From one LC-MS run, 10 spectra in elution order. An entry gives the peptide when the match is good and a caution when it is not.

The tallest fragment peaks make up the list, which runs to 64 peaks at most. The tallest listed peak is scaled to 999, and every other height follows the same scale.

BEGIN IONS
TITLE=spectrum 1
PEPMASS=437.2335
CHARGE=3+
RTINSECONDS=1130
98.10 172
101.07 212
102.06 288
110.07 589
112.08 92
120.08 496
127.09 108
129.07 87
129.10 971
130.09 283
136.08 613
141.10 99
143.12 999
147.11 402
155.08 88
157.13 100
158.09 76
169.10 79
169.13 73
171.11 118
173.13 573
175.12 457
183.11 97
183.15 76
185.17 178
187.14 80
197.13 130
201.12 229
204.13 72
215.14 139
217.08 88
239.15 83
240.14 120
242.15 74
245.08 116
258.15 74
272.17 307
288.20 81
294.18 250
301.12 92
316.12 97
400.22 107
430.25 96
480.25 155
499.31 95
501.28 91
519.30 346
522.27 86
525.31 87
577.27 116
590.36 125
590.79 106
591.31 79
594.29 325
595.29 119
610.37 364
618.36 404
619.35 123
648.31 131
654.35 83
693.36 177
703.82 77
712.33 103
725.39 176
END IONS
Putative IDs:
1. [Carbamidomethyl]-LDEAVAEAHLGK | 70%
Peak labels:
147.11 → y1
204.13 → y2
525.31 → y5
654.35 → y6
725.39 → y7
171.11 → b1
129.10 → y1-H2O
130.09 → y1-NH3
143.12 → a1
258.15 → a2
242.15 → internal AVA
316.12 → internal DEA
102.06 → imm(E)
110.07 → imm(H)

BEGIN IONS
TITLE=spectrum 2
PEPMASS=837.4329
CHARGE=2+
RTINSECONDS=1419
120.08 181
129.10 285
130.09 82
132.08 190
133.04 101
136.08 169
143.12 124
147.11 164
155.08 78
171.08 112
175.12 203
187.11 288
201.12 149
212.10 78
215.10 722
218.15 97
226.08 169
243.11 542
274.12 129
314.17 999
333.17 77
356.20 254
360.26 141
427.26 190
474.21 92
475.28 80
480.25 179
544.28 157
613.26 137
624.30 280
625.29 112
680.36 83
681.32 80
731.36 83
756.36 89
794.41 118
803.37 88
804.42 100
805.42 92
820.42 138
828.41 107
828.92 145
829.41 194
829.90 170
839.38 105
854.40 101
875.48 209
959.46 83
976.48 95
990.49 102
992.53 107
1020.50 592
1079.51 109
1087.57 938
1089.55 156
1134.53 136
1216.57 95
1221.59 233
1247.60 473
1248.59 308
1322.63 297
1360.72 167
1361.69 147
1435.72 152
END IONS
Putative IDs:
1. DVVIC[Carbamidomethyl]PDASLEDAK[Methyl]K | 85%
Peak labels:
147.11 → y1
360.26 → y3
475.28 → y4
875.48 → y8
990.49 → y9
1087.57 → y10
544.28 → y10(2+)
1247.60 → y11
624.30 → y11(2+)
215.10 → b2
314.17 → b3
427.26 → b4
129.10 → y1-H2O
130.09 → y1-NH3
187.11 → a2
828.41 → prec-H2O(2+)
828.92 → prec-NH3(2+)
201.12 → internal SL
274.12 → internal IC[Carbamidomethyl]
133.04 → imm(C(cam))

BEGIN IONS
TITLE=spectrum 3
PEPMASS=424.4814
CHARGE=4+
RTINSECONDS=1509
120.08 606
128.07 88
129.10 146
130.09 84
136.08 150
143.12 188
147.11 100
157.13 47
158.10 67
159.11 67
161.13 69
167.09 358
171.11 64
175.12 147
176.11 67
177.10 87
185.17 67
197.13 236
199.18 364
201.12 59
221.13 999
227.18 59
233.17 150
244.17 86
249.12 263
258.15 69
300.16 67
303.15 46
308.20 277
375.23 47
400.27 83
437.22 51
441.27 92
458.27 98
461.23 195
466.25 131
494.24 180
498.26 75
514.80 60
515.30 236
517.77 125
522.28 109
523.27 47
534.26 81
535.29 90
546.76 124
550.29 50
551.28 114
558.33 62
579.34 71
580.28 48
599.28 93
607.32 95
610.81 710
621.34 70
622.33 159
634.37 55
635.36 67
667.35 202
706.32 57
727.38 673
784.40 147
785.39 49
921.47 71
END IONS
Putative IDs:
1. TFIIGELH[Carbamidomethyl]PDDRPK | 70%
Peak labels:
147.11 → y1
244.17 → y2
400.27 → y3
515.30 → y4
258.15 → y4(2+)
727.38 → y6
921.47 → y7
461.23 → y7(2+)
517.77 → y8(2+)
610.81 → y10(2+)
667.35 → y11(2+)
249.12 → b2
129.10 → y1-H2O
130.09 → y1-NH3
498.26 → y4-NH3
221.13 → a2
143.12 → internal IG-CO
171.11 → internal IG
199.18 → internal II-CO
227.18 → internal II
300.16 → internal IGE
437.22 → internal ELH[Carbamidomethyl]
494.24 → internal GELH[Carbamidomethyl]
120.08 → imm(F)

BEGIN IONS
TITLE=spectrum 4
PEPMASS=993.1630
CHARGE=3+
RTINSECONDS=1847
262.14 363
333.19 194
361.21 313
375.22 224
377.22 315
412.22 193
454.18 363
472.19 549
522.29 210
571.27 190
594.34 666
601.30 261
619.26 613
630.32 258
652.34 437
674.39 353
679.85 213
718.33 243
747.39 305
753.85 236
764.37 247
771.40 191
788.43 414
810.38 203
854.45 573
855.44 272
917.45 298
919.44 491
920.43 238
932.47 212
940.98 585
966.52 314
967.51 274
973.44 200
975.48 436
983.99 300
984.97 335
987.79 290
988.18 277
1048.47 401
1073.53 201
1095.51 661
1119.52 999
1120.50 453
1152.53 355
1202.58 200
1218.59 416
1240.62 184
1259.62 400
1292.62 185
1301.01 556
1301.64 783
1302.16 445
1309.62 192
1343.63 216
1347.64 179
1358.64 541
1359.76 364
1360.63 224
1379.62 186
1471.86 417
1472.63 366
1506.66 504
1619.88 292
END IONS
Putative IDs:
1. KTFPTVNPSTGEVIC[Carbamidomethyl]QVAEGDK[Methyl]EDVDK | 40%
2. KTFPTVNPSTGEVIC[Carbamidomethyl]QVAEGDKE[Methyl]DVDK | 20%
3. KTFPTVNPSTGEVIC[Carbamidomethyl]QVAEGDKED[Methyl]VDK | 15%
4. KTFPTVNPSTGEVIC[Carbamidomethyl]QVAEGDKEDVD[Methyl]K | 5%
Peak labels (first sequence):
262.14 → y2
361.21 → y3
747.39 → y6
919.44 → y8
1048.47 → y9
1119.52 → y10
1218.59 → y11
1506.66 → y13
753.85 → y13(2+)
810.38 → y14(2+)
1095.51 → y20(2+)
1152.53 → y21(2+)
377.22 → b3
674.39 → b6
788.43 → b7
1259.62 → b12
630.32 → b12(2+)
679.85 → b13(2+)
1358.64 → b25(2+)
1292.62 → y24-NH3(2+)
771.40 → b7-NH3
412.22 → internal PTVN
571.27 → internal PSTGEV

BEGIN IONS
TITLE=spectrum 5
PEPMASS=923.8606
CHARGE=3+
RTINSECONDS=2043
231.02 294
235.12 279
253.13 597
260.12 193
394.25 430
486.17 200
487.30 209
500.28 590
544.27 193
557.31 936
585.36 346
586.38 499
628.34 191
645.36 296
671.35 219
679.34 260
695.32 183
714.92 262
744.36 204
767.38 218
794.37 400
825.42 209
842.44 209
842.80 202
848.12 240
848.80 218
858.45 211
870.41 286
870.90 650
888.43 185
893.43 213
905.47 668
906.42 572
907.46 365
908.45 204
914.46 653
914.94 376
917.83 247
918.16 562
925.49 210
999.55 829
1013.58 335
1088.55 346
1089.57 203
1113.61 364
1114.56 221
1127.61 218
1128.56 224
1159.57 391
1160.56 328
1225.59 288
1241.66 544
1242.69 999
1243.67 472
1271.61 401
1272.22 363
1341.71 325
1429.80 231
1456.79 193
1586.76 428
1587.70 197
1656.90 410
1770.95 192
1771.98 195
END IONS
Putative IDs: none found

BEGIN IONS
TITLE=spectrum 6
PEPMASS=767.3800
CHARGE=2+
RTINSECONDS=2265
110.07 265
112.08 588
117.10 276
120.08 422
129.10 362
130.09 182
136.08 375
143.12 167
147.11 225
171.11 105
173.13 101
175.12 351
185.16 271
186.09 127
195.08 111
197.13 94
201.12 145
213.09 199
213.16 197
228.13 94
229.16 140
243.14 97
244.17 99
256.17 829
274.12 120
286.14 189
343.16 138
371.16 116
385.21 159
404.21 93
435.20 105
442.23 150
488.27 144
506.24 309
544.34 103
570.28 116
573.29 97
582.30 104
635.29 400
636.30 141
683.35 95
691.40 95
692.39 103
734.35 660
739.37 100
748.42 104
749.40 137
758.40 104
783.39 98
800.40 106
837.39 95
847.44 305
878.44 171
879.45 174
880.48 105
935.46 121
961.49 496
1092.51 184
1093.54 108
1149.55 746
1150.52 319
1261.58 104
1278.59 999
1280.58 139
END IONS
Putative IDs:
1. VK[Formyl]EGMNIVEAMER | 60%
2. [Formyl]-VKEGMNIVEAMER | 30%
Peak labels (first sequence):
175.12 → y1
435.20 → y3
506.24 → y4
635.29 → y5
734.35 → y6
847.44 → y7
961.49 → y8
1092.51 → y9
1149.55 → y10
1278.59 → y11
256.17 → b2
385.21 → b3
442.23 → b4
800.40 → b7
1261.58 → y11-NH3
185.16 → internal IV-CO
213.16 → internal IV
286.14 → internal K[Formyl]E
343.16 → internal K[Formyl]EG

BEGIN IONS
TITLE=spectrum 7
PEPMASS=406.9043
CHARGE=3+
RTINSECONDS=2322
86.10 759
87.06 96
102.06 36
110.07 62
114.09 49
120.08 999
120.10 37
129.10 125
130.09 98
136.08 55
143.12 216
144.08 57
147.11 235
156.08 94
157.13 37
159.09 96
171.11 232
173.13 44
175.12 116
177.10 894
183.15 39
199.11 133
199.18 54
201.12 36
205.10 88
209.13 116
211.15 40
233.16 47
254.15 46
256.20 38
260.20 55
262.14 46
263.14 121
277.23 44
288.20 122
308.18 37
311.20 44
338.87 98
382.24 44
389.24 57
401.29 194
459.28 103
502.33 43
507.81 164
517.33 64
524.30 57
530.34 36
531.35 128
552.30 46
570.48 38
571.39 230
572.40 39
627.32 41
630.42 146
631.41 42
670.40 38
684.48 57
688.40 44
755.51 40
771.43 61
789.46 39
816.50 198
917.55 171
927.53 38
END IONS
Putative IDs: no reliable match

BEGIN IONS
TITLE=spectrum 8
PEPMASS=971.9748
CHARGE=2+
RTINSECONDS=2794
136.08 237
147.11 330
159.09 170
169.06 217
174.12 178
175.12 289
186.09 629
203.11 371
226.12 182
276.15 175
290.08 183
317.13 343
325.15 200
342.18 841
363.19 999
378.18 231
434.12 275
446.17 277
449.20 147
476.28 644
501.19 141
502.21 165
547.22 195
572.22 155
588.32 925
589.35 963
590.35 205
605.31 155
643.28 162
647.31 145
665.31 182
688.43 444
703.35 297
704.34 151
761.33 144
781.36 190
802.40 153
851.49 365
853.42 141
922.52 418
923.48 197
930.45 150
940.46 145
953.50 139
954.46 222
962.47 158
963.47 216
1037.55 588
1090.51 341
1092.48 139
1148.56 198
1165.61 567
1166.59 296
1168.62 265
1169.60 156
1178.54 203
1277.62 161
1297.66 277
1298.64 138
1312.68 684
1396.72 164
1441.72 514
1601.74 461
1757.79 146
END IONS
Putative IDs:
1. GQK[Formyl]C[Carbamidomethyl]EFQDAYVLLSEK | 90%
Peak labels:
147.11 → y1
276.15 → y2
363.19 → y3
476.28 → y4
589.35 → y5
688.43 → y6
851.49 → y7
922.52 → y8
1037.55 → y9
1165.61 → y10
1312.68 → y11
1441.72 → y12
1601.74 → y13
186.09 → b2
342.18 → b3
502.21 → b4
1148.56 → y10-NH3
169.06 → b2-NH3
325.15 → b3-NH3
963.47 → prec-NH3(2+)
290.08 → internal C[Carbamidomethyl]E
317.13 → internal K[Formyl]C[Carbamidomethyl]
446.17 → internal K[Formyl]C[Carbamidomethyl]E
449.20 → internal DAYV
136.08 → imm(Y)

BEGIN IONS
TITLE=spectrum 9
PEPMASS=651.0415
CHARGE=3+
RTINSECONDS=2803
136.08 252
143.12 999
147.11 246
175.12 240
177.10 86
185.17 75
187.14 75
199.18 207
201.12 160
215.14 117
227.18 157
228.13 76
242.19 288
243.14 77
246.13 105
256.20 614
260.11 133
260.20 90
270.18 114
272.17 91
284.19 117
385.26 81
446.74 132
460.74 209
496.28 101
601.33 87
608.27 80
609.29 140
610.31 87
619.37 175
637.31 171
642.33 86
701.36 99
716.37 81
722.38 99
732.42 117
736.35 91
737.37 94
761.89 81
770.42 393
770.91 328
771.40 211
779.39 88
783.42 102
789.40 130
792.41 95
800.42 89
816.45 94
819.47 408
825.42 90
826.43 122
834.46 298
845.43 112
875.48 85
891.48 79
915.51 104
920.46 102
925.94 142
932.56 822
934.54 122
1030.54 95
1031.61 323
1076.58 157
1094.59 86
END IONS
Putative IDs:
1. [Carbamidomethyl]-IIKPC[Carbamidomethyl]NHVLSLSFPIR | 60%
Peak labels:
175.12 → y1
385.26 → y3
619.37 → y5
819.47 → y7
932.56 → y8
1031.61 → y9
770.42 → y13(2+)
834.46 → y14(2+)
284.19 → b2
783.42 → b6
920.46 → b7
460.74 → b7(2+)
761.89 → y13-NH3(2+)
601.33 → b10-H2O(2+)
143.12 → a1
256.20 → a2
201.12 → internal LS

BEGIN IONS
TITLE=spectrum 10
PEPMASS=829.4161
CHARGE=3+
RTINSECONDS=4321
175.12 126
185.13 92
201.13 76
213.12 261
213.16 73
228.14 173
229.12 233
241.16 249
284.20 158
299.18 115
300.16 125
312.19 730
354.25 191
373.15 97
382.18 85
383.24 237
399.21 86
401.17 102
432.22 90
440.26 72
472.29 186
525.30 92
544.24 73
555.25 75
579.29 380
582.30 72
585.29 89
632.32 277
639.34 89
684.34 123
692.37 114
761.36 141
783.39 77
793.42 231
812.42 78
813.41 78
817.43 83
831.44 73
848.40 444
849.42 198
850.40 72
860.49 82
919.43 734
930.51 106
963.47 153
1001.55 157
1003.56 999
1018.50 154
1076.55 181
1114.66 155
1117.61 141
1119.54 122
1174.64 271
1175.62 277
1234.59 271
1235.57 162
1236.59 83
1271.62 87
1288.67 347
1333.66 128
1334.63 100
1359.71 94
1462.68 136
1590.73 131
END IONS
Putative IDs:
1. [Formyl]-AIVAGDEVIQEVDTVASEC[Carbamidomethyl]PSLR | 85%
Peak labels:
175.12 → y1
472.29 → y4
632.32 → y5
761.36 → y6
848.40 → y7
919.43 → y8
1018.50 → y9
1119.54 → y10
1234.59 → y11
1333.66 → y12
1462.68 → y13
1590.73 → y14
213.12 → b2
312.19 → b3
383.24 → b4
440.26 → b5
783.39 → b8
228.14 → y4-NH3(2+)
185.13 → a2
284.20 → a3
201.13 → internal TV
229.12 → internal EV

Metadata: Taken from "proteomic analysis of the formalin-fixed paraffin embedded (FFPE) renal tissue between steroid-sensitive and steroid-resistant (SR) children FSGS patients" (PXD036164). The sample under study is from Homo sapiens. Experimental condition: material: kidney biopsy, formalin-fixed paraffin-embedded; clinical group: focal segmental glomerulosclerosis (children). Protease for the digest: trypsin. MS/MS on Q Exactive HF, fragmentation by HCD.